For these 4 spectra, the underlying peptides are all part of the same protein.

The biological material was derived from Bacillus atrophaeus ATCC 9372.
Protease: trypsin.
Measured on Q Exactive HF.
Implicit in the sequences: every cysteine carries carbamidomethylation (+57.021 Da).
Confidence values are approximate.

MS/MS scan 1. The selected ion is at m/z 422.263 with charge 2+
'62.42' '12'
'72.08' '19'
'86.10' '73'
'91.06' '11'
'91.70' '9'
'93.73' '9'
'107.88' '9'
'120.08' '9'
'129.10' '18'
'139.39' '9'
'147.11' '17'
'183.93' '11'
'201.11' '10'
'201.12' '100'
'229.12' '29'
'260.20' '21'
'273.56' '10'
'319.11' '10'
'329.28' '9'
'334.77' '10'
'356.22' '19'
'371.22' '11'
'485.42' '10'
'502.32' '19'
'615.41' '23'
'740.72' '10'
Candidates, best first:
#1 DLLLELK: almost certain
Peak annotations: 86.10 = L/I immonium, 129.10 = y1-H2O, 147.11 = y1, 201.12 = a2, 229.12 = b2, 260.20 = y2, 356.22 = int(LLE), 371.22 = y3-H2O, 502.32 = y4, 615.41 = y5

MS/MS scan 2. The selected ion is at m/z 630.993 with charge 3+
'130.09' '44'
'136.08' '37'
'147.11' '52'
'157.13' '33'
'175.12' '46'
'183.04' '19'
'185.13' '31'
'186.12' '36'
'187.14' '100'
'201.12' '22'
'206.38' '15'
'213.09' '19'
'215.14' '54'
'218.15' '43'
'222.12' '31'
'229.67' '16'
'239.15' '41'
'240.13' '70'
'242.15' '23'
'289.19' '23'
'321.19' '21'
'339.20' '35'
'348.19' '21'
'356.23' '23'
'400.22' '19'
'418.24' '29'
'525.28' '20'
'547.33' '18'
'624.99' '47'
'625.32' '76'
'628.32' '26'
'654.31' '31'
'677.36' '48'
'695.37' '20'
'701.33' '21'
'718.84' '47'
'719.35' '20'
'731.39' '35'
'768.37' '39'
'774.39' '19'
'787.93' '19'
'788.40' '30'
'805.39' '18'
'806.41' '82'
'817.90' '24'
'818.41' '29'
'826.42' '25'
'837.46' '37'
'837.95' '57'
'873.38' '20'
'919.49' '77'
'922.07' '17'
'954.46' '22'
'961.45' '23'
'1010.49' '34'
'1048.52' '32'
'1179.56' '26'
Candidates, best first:
#1 QKVVEQMELEMKEAAK: almost certain
Peak annotations: 130.09 = y1-NH3, 147.11 = y1, 201.12 = y2-NH3, 218.15 = y2, 239.15 = b2-H2O, 240.13 = b2-NH3, 289.19 = y3, 339.20 = b3-NH3, 348.19 = b6-NH3²⁺, 356.23 = b3, 400.22 = y4-H2O, 418.24 = y4, 624.99 = precursor-H2O³⁺, 625.32 = precursor-NH3³⁺, 654.31 = y11²⁺, 677.36 = y6, 695.37 = b6-NH3, 718.84 = y12²⁺, 768.37 = y13²⁺, 788.40 = y7-H2O, 806.41 = y7, 817.90 = y14²⁺, 826.42 = b7-NH3, 919.49 = y8, 954.46 = b8-H2O, 1048.52 = y9, 1179.56 = y10

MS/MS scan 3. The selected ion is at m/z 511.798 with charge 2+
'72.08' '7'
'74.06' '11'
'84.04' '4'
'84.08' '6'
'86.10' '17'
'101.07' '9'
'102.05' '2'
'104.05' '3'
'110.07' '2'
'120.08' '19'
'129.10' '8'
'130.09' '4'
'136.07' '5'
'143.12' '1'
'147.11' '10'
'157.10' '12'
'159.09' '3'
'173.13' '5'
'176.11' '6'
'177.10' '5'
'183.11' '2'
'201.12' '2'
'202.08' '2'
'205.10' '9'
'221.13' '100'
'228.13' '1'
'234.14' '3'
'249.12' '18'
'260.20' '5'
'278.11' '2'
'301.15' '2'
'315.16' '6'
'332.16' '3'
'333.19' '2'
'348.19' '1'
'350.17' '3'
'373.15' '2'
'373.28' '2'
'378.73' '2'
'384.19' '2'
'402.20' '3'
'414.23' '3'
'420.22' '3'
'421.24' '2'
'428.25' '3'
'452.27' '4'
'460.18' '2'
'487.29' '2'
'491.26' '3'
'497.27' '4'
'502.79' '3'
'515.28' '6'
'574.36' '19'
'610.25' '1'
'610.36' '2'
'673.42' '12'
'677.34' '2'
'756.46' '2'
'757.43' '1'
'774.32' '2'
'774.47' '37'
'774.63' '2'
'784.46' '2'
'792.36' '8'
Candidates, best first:
#1 TFTVSNLIK: almost certain
Peak annotations: 72.08 = V immonium, 74.06 = a1, 84.08 = K-NH3 immonium, 86.10 = L/I immonium, 120.08 = F immonium, 129.10 = y1-H2O, 130.09 = y1-NH3, 147.11 = y1, 173.13 = int(TV-CO), 183.11 = int(TV-H2O), 201.12 = int(TV), 202.08 = int(SN), 221.13 = a2, 228.13 = int(NL), 249.12 = b2, 260.20 = y2, 301.15 = int(VSN), 315.16 = int(SNL), 332.16 = b3-H2O, 348.19 = int(FTV), 350.17 = b3, 373.28 = y3, 378.73 = y7-H2O²⁺, 402.20 = int(TVSN), 414.23 = int(VSNL), 428.25 = int(SNLI), 452.27 = y8-H2O²⁺, 502.79 = precursor-H2O²⁺, 574.36 = y5, 673.42 = y6, 756.46 = y7-H2O, 774.47 = y7
Apparently also in the isolation window: TMDWASWK [z=2] - 333.19 = y2, 420.22 = y3, 491.26 = y4, 677.34 = y5, 792.36 = y6

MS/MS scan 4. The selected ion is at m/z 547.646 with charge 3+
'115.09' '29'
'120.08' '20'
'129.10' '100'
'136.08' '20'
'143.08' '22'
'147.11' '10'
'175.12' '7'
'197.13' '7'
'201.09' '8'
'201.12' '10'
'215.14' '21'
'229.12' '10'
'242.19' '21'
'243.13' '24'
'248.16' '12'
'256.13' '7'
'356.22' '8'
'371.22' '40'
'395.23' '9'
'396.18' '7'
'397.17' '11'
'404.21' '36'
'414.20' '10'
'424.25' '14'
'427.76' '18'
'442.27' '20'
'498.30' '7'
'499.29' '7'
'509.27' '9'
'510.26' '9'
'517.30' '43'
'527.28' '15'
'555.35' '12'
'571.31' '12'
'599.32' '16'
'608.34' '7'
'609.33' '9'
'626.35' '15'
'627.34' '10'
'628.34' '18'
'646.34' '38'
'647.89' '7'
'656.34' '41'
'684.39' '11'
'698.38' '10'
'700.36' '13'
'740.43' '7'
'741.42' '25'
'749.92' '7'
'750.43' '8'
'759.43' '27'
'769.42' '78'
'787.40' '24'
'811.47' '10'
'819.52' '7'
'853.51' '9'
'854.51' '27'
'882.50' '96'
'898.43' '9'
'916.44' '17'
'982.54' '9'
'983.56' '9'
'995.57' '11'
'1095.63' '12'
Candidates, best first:
#1 AAELRDLLLELKAEG: almost certain
Peak annotations: 115.09 = a2, 143.08 = b2, 201.09 = int(AE), 201.12 = int(DL-CO), 215.14 = int(EL-CO), 229.12 = int(DL), 242.19 = int(LK), 243.13 = int(EL), 356.22 = int(LLE), 404.21 = y4, 427.76 = y8-H2O²⁺, 442.27 = int(ELKA), 498.30 = b9²⁺, 499.29 = y5-H2O, 517.30 = y5, 628.34 = y6-H2O, 646.34 = y6, 656.34 = b6, 741.42 = a7, 749.92 = y13²⁺, 750.43 = y13²⁺ M+1, 759.43 = y7, 769.42 = b7, 854.51 = a8, 882.50 = b8
Apparently also in the isolation window: QGVEIVVESTGFFTK [z=3] - 147.11 = y1, 248.16 = y2, 395.23 = y3, 414.20 = b4, 527.28 = b5, 599.32 = y5, 626.35 = b6, 700.36 = y6, 787.40 = y7, 916.44 = y8

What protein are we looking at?
UvrABC system protein B (uvrB, A0ABM5M1J6).

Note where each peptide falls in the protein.
TFTVSNLIK (46-54), QKVVEQMELEMKEAAK (625-640), AAELRDLLLELKAEG (647-661), DLLLELK (652-658).

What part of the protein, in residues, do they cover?
Residue count: 40 covered of 661 total (6%).